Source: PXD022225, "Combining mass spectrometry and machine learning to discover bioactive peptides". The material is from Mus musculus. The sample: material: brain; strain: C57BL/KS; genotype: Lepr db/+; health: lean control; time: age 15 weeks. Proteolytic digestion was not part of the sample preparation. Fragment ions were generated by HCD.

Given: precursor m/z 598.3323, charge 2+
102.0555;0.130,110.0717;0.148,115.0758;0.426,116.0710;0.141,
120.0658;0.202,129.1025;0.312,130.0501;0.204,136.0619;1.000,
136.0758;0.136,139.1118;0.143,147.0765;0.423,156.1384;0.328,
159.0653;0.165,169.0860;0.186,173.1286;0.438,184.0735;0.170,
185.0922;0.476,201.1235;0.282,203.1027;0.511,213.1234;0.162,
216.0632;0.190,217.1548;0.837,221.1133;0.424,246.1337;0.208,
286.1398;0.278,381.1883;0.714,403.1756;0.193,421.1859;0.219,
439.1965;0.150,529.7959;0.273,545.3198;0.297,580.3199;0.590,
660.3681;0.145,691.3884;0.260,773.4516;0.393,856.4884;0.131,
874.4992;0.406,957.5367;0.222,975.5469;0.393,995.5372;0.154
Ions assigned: 120.0658 is y1 | 221.1133 is y2 | 995.5372 is y9 | 201.1235 is b2 | 660.3681 is b6 | 773.4516 is b7 | 874.4992 is b8 | 975.5469 is b9 | 102.0555 is y1-H2O | 203.1027 is y2-H2O | 856.4884 is b8-H2O | 957.5367 is b9-H2O | 529.7959 is b10-H2O^2 | 173.1286 is a2
Candidate: TVTRTTITTTT
Posterior probability: 99%
Mods: none
Matched intensity: 33%
Bond coverage: 6 of 10
Source protein: Myeloid-associated differentiation marker (Myadm, O35682)
Position in protein: 4-14
Taxon: Mus musculus
Stretches of unproven order: T1-V2, T3-T6